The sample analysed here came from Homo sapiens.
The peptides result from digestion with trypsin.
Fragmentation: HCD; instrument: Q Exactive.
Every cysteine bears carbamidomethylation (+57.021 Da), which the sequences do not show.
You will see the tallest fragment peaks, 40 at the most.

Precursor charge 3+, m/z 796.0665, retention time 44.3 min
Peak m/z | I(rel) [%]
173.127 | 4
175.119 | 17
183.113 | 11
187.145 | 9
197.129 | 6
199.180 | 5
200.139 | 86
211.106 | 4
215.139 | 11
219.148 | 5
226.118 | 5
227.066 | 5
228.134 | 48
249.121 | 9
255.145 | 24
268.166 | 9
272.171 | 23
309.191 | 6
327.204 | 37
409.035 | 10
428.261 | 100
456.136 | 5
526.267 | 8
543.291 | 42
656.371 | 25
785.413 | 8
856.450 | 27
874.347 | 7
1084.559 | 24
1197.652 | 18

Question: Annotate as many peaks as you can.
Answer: 175.119 [y1], 272.171 [y2], 428.261 [y4], 543.291 [y5], 656.371 [y6], 785.413 [y7], 856.450 [y8], 1084.559 [y10], 1197.652 [y11], 228.134 [b2], 327.204 [b3], 255.145 [y2-NH3], 526.267 [y5-NH3], 211.106 [b2-NH3], 309.191 [b3-H2O], 200.139 [a2], 197.129 [int VP]

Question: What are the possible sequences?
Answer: NLVFEDNDNKLEVAELN[+0.9840]GVPR 99%

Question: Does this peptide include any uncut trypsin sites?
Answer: The count is 1, after K10.

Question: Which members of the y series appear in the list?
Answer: y1, y2, y4, y5, y6, y7, y8, y10 and y11.

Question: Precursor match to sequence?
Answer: Against the calculated m/z of 796.0677, the error is -1.5 ppm.